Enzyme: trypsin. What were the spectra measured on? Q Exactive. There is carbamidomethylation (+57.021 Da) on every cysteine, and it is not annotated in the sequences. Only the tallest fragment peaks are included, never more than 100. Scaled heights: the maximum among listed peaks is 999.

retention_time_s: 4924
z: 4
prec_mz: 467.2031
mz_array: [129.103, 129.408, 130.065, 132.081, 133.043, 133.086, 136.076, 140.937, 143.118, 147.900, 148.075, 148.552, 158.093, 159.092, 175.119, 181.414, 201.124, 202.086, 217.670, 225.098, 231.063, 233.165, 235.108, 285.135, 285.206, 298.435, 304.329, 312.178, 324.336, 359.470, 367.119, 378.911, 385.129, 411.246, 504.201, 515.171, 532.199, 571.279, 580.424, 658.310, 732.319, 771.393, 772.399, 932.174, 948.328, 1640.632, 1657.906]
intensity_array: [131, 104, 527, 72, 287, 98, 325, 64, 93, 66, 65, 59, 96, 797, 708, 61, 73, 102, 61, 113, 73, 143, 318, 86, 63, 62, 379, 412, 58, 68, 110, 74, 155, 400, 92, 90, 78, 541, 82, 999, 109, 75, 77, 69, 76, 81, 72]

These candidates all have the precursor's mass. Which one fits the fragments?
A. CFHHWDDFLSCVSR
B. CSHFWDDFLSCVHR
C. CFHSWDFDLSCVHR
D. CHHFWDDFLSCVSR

Candidate B.

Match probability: 99%
Peak annotations: 175.119 is y1; 312.178 is y2; 411.246 is y3; 571.279 is y4; 658.310 is y5; 771.393 is y6; 385.129 is b3; 532.199 is b4; 948.328 is b7; 158.093 is y1-NH3; 367.119 is b3-H2O; 133.043 is a1; 504.201 is a4; 201.124 is internal LS; 225.098 is internal SH; 231.063 is internal DD; 285.135 is internal HF; 159.092 is imm. W